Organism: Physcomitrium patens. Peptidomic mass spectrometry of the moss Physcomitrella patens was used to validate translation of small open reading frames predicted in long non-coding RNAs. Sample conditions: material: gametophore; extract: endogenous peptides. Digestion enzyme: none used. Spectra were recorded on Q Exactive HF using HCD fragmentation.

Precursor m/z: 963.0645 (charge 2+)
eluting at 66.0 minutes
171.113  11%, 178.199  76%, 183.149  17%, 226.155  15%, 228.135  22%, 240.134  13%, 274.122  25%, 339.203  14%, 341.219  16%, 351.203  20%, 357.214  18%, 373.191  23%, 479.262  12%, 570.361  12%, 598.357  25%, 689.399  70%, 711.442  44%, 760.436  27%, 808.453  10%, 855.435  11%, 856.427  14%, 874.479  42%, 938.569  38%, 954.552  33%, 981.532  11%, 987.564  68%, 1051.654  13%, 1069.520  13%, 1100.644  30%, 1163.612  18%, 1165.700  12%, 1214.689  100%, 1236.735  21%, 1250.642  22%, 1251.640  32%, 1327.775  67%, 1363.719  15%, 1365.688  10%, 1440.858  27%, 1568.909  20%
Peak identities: y_3 351.203; y_4 479.262; y_6 689.399; y_7 760.436; y_8 874.479; y_9 987.564; y_10 1100.644; y_11 1214.689; y_12 1327.775; y_13 1440.858; y_14 1568.909; b_3 357.214; b_5 598.357; b_6 711.442; b_8 938.569; b_9 1051.654; b_10 1165.700; b_11 1236.735; b_2-H2O 240.134; b_3-H2O 339.203; b_7-NH3 808.453; a_5 570.361; precursor-NH3^2 954.552; int VQ 228.135; int VQL 341.219
Best match: KEVQLINIINAPLQGFK
ID confidence: 99%
Mods: none; Molecular formula: C89H149N23O24; Precursor error: -0.1 ppm; Intensity explained: 71%; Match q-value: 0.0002; Residues whose order the peaks leave open: K1-V3, P12-L13, G15-K17